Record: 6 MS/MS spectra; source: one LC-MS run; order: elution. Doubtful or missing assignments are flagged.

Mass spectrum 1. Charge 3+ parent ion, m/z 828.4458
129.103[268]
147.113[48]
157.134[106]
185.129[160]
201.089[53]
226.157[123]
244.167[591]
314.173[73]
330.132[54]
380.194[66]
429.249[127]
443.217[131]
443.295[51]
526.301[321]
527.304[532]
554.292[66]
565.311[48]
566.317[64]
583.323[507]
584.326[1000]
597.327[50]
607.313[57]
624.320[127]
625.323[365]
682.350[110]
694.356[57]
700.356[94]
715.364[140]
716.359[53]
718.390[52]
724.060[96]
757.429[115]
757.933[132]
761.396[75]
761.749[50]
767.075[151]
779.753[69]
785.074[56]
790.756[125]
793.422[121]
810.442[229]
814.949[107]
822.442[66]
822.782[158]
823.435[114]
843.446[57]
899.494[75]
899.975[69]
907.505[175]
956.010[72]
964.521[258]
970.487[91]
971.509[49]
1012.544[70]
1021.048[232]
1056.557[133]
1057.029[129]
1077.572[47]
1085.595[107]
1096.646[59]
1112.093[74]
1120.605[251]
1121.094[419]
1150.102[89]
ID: LAEELNGKDFGGRPLTVNEAKPK - very likely, 90%
Measured neutral mass: 2482.316 Da
Labelled peaks: 129.103 = y_1-18, 147.113 = y_1, 157.134 = a_2, 185.129 = b_2, 226.157 = y_2-18, 244.167 = y_2, 314.173 = b_3, 330.132 = internal-AEE, 443.217 = b_4, 443.295 = y_4, 694.356 = b_13^2, 724.060 = y_20^3, 757.429 = y_14^2, 757.933 = y_14^2+i, 767.075 = y_21^3, 790.756 = y_22^3, 814.949 = y_15^2, 822.442 = precursor-18^3, 822.782 = precursor-17^3, 899.494 = b_17^2, 907.505 = y_17^2, 956.010 = y_18-17^2, 964.521 = y_18^2, 970.487 = b_9, 1012.544 = y_19-17^2, 1021.048 = y_19^2, 1056.557 = b_20^2, 1085.595 = y_20^2, 1096.646 = y_10, 1112.093 = b_21-17^2, 1120.605 = b_21^2, 1150.102 = y_21^2

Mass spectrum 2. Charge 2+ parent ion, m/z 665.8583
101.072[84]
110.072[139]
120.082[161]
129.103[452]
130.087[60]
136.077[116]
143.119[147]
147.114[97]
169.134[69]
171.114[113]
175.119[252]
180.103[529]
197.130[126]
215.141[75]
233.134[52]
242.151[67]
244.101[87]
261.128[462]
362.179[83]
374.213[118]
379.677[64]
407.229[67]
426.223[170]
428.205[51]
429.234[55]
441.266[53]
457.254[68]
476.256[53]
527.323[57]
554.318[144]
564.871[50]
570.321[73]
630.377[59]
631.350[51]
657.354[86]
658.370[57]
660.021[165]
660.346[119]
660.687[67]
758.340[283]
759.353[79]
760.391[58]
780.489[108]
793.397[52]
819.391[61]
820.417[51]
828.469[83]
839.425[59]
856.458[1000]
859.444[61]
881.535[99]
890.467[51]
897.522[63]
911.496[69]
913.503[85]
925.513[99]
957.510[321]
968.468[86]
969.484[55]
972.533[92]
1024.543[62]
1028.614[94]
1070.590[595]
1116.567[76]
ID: LM(ox)LTPEQVVER - very likely, 90%
Measured neutral mass: 1329.702 Da
Labelled peaks: 101.072 = Imm-Q, 175.119 = y_1, 197.130 = b_2-64, 233.134 = a_2, 261.128 = b_2, 362.179 = internal-M(ox)LT, 374.213 = b_3, 457.254 = b_4-18, 839.425 = y_7-17, 856.458 = y_7, 957.510 = y_8, 1070.590 = y_9

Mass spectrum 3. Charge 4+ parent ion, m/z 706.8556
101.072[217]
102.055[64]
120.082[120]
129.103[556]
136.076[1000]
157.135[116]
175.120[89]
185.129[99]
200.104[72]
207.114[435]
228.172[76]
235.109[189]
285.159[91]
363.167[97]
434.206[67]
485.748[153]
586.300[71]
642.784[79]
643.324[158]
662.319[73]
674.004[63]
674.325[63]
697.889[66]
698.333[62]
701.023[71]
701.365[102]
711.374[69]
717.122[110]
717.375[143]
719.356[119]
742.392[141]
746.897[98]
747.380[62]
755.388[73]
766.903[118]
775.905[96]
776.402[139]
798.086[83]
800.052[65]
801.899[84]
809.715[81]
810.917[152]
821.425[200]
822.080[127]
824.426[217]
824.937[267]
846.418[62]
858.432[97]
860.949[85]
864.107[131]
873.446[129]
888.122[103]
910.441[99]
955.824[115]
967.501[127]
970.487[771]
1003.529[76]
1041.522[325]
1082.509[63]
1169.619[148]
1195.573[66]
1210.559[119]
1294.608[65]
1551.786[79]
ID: YAQAQARPENYTYVKAPMVGTFYR - very likely, 90%
Measured neutral mass: 2823.393 Da
Labelled peaks: 101.072 = Imm-Q, 102.055 = Imm-E, 120.082 = Imm-F, 136.076 = Imm-Y, 175.120 = y_1, 200.104 = internal-AQ, 207.114 = a_2, 228.172 = internal-VK, 235.109 = b_2, 363.167 = b_3, 434.206 = b_4, 485.748 = y_8^2, 586.300 = y_4, 643.324 = y_5, 742.392 = y_6, 766.903 = y_13^2, 821.425 = y_21^3, 864.107 = y_22^3, 970.487 = y_8, 1041.522 = y_9, 1169.619 = y_10

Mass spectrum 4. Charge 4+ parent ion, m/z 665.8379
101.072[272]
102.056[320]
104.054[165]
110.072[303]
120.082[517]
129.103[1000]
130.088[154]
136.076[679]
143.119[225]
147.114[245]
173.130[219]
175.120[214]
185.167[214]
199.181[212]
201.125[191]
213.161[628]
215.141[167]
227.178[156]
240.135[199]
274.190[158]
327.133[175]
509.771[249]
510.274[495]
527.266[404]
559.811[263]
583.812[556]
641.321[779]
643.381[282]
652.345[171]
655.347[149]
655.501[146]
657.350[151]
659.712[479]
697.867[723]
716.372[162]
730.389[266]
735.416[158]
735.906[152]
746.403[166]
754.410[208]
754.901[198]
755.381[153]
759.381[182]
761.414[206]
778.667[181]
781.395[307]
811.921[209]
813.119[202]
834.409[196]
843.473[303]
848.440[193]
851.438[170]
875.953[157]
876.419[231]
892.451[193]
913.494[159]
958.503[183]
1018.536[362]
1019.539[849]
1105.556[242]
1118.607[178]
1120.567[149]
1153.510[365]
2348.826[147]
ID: (pyro)-QAERLAEEGADILDIGGESTRPGHR - very likely, 90%
Measured neutral mass: 2659.322 Da
Labelled peaks: 101.072 = Imm-Q, 102.056 = Imm-E, 110.072 = Imm-H, 175.120 = y_1, 527.266 = y_10^2, 583.812 = y_11^2, 641.321 = y_12^2, 652.345 = b_6, 697.867 = y_13^2, 754.410 = y_14^2, 781.395 = b_7, 811.921 = y_15^2, 875.953 = y_17^2, 1153.510 = b_11

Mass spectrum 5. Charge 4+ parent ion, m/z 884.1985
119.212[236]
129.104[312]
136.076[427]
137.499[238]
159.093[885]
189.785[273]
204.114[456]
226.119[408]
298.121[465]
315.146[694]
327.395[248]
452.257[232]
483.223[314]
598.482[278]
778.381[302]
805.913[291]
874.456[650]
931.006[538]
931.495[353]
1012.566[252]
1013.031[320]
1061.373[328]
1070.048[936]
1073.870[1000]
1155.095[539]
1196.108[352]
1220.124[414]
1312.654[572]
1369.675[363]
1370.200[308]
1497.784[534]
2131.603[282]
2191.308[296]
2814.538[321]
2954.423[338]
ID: WQPQAADLGEEGIDYLSLMLVKGAKEEENSGR - toss-up, 60%; or other - toss-up, 40%
Measured neutral mass: 3532.765 Da
Labelled peaks: 136.076 = Imm-Y, 159.093 = Imm-W, 226.119 = internal-QP, 298.121 = b_2-17, 315.146 = b_2, 483.223 = internal-PQAAD, 874.456 = y_16^2, 931.006 = y_17^2, 1070.048 = y_19^2, 1073.870 = y_30^3, 1155.095 = y_21^2, 1312.654 = y_24^2

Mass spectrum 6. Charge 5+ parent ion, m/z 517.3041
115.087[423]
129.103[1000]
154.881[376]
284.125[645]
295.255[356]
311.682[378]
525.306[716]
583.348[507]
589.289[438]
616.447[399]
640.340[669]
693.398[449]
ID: KIPGEPAAAAQELVRLLHEEAKVL - toss-up, 60%; or other - toss-up, 40%
Measured neutral mass: 2581.484 Da
Labelled peaks: 284.125 = internal-PGE, 311.682 = b_6^2, 525.306 = b_5, 583.348 = y_15^3, 693.398 = b_7

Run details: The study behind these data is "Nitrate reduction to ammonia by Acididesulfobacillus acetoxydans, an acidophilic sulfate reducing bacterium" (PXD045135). organism=Acididesulfobacillus acetoxydans. The proteins underwent trypsin digestion. Mass spectrometer Orbitrap Exploris 480, fragmentation HCD.